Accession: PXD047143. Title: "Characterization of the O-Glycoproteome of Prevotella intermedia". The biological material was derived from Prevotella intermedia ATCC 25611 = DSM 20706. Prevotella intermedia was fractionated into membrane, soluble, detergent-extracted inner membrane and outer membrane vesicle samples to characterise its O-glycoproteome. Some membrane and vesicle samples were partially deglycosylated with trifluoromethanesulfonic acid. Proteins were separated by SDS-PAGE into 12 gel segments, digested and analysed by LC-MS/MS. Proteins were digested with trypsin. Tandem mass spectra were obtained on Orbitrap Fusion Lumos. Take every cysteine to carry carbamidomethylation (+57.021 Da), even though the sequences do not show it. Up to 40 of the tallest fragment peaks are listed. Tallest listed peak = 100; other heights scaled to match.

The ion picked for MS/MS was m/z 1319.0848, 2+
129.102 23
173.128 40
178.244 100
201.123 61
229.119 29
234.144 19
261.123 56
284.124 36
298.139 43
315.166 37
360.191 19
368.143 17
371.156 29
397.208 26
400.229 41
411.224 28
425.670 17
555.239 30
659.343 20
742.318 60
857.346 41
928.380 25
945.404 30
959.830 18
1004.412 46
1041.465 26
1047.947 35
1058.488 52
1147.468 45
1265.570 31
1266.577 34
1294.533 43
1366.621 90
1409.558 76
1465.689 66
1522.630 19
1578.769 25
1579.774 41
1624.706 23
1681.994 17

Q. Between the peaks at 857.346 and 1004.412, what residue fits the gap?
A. Peak-to-peak difference 147.066; matches phenylalanine (F), residue mass 147.068.

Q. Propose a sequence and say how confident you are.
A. EVSLNPGESTTIDFE[+14.0157]FDNCAYSK
Confidence in the match: 90%

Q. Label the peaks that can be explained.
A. 234.144 (y2), 397.208 (y3), 742.318 (y6), 857.346 (y7), 1004.412 (y8), 1147.468 (y9), 1294.533 (y10), 1409.558 (y11), 1522.630 (y12), 1047.947 (y18++), 229.119 (b2), 129.102 (y1-H2O), 298.139 (b3-H2O), 411.224 (b4-H2O), 201.123 (a2), 284.124 (internal PGE), 315.166 (internal SLN), 371.156 (internal PGES)

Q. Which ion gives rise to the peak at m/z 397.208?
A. mz=397.208; ion=y3; description=the last 3 residues (YSK), charge 1+